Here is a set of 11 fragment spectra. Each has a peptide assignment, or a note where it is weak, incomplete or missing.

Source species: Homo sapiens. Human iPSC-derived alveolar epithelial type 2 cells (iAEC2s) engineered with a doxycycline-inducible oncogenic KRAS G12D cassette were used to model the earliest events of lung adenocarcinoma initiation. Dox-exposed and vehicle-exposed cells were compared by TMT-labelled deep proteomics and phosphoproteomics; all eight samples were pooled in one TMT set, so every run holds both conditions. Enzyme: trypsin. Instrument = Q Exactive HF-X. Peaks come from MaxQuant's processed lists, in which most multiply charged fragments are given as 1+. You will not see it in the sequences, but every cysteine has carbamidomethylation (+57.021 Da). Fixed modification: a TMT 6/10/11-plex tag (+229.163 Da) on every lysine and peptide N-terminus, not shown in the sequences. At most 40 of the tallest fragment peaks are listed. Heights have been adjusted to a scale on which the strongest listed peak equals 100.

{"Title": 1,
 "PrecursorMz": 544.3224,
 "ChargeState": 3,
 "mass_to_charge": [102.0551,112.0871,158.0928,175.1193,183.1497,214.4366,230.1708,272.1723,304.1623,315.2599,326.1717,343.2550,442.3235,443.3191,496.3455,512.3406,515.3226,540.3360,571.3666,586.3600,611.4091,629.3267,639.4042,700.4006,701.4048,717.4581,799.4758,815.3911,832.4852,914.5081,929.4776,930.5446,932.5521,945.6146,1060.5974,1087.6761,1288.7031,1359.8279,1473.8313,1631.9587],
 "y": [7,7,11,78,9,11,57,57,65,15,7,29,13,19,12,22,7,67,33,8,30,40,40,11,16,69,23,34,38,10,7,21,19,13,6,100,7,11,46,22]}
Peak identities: none made
Rank 1: unassigned

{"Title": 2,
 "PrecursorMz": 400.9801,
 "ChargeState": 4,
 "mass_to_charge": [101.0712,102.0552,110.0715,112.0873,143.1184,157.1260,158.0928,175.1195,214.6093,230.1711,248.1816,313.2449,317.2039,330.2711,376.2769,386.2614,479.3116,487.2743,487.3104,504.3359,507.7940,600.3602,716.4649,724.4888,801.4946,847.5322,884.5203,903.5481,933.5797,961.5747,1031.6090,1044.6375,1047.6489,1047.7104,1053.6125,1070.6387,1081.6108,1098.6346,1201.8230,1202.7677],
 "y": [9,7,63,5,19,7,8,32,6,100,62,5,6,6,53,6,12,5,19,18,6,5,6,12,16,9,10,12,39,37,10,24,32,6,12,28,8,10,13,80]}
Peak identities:
y1 +R: 175.1195
b2 +HK: 724.4888
b3 +C: 884.5203
y1-NH3: 158.0928
imm E: 102.0552
imm H: 110.0715
imm R-NH3: 112.0873
tag ion: 230.1711
Rank 1: HKCIENVSR
Confidence in the match: 30%
Alternative assignments: another sequence or form (70%)

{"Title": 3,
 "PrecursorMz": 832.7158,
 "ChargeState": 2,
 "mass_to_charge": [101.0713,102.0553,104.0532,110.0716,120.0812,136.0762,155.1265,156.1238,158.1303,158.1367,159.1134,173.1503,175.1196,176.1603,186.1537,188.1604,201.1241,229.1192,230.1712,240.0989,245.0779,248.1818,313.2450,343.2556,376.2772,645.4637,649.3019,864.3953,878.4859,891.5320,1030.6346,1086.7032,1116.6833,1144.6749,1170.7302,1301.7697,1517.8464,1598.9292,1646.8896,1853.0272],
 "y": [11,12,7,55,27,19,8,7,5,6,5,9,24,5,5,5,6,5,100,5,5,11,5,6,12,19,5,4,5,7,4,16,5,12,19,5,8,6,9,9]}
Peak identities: none made
Rank 1: no reliable match

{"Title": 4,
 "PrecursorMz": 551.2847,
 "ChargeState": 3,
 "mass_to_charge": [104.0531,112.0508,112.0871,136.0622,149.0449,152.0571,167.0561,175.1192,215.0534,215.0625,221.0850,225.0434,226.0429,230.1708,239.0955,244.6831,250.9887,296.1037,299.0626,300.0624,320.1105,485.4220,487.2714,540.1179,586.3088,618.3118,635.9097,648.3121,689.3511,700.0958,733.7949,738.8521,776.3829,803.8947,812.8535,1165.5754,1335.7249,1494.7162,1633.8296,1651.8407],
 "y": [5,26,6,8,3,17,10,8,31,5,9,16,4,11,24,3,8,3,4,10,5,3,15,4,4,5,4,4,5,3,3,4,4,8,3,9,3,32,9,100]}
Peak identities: none made
Rank 1: not identified

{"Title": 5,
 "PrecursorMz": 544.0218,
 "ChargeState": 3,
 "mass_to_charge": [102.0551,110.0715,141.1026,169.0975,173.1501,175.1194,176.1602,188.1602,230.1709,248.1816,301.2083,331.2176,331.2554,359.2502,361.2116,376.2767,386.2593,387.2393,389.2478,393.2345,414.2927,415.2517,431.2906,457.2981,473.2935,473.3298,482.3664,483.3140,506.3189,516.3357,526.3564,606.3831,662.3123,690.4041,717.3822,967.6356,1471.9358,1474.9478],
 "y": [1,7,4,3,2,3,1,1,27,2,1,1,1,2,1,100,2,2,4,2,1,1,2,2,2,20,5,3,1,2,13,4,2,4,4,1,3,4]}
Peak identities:
y1 +K: 376.2767
y1-NH3: 359.2502
a1: 331.2176
KTG internal: 516.3357
imm E: 102.0551
tag ion: 230.1709
Rank 1: EKTGPVLAK
Confidence in the match: 25%
Alternative assignments: ALGSKEIPK (10%); another sequence or form (65%)

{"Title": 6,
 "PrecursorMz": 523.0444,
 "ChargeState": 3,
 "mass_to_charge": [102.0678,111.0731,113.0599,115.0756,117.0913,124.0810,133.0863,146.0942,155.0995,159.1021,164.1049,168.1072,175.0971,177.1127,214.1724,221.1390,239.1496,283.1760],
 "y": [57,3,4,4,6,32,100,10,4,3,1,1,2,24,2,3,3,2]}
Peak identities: none made
Rank 1: none found

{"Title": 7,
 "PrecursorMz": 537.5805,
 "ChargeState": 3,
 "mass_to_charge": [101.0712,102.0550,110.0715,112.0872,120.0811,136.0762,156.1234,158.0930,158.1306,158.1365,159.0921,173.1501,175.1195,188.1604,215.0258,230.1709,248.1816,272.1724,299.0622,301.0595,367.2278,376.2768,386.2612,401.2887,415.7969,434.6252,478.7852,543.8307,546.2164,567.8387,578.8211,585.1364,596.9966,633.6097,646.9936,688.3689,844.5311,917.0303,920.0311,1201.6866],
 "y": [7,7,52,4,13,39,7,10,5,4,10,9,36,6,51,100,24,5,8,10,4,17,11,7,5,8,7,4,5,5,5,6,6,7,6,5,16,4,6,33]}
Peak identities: none made
Rank 1: no confident match

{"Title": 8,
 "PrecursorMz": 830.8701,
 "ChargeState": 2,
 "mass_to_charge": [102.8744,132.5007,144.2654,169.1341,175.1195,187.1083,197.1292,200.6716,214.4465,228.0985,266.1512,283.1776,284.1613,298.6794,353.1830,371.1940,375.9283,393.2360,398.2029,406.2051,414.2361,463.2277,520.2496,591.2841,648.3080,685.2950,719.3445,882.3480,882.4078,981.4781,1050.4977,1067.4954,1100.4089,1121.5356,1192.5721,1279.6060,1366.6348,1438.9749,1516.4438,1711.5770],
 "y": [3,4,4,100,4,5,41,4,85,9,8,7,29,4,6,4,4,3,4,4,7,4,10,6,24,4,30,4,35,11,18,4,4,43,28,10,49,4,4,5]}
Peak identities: none made
Rank 1: no peptide assigned

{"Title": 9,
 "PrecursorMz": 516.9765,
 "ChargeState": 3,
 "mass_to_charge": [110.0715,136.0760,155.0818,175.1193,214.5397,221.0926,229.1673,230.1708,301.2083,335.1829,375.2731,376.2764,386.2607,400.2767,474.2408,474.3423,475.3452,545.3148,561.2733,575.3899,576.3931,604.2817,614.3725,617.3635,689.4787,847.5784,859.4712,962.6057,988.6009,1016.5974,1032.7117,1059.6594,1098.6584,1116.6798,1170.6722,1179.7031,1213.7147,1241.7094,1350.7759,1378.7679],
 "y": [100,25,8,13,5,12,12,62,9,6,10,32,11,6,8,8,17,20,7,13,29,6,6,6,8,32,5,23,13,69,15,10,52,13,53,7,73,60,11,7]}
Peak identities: none made
Rank 1: unassigned

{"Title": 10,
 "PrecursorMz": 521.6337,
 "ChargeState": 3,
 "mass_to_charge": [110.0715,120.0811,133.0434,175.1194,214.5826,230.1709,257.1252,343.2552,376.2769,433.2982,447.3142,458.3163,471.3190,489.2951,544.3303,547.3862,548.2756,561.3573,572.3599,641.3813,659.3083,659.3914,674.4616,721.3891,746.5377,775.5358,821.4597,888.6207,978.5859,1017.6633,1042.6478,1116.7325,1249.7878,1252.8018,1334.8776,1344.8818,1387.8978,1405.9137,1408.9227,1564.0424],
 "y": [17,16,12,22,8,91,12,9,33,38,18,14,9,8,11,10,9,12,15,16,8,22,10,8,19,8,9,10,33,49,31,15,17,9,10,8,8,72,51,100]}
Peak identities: none made
Rank 1: none found

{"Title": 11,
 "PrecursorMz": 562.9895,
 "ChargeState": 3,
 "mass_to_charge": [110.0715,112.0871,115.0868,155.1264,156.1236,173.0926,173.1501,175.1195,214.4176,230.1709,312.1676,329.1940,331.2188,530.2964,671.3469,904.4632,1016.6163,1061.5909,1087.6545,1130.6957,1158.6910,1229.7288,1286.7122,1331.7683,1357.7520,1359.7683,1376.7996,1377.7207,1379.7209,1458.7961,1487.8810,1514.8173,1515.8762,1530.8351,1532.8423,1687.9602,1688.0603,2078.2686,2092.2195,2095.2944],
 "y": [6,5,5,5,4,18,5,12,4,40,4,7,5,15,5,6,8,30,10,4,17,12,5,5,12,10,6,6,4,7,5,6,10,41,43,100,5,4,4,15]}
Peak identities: none made
Rank 1: no confident match